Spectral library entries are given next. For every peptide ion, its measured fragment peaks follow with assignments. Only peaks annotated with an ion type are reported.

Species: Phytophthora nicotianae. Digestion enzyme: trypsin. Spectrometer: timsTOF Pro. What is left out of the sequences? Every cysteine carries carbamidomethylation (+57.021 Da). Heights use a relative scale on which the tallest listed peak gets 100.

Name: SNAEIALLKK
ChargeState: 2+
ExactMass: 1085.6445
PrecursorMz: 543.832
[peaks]
202.084 (1) b2
275.210 (3) y2
298.212 (2) internal-IAL
385.135 (7) b4-NH3
388.291 (3) y3
402.164 (4) b4
427.256 (1) internal-EIAL
501.376 (10) y4
515.253 (2) b5
534.822 (3) precursor-H2O++
558.288 (2) a6
572.413 (26) y5
586.289 (8) b6
682.352 (5) b7-NH3
685.498 (45) y6
699.366 (5) b7
796.528 (3) y7-H2O
812.445 (4) b8
814.544 (45) y7
867.578 (5) y8-H2O
885.579 (58) y8
999.622 (5) y9
1086.652 (100) precursor
$$$$
P(correct): 99%

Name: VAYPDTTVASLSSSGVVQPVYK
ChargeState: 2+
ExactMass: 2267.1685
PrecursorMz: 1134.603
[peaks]
506.300 (5) y4
634.362 (3) y5
733.425 (2) y6
748.355 (1) b7
847.426 (3) b8
889.516 (2) y8
918.459 (2) b9
976.552 (2) y9
1063.572 (2) y10
1125.594 (2) precursor-H2O++
1150.632 (1) y11
1350.723 (1) y13
1421.777 (1) y14
1935.013 (15) y19
2098.101 (6) y20
2268.183 (100) precursor
$$$$
P(correct): 99%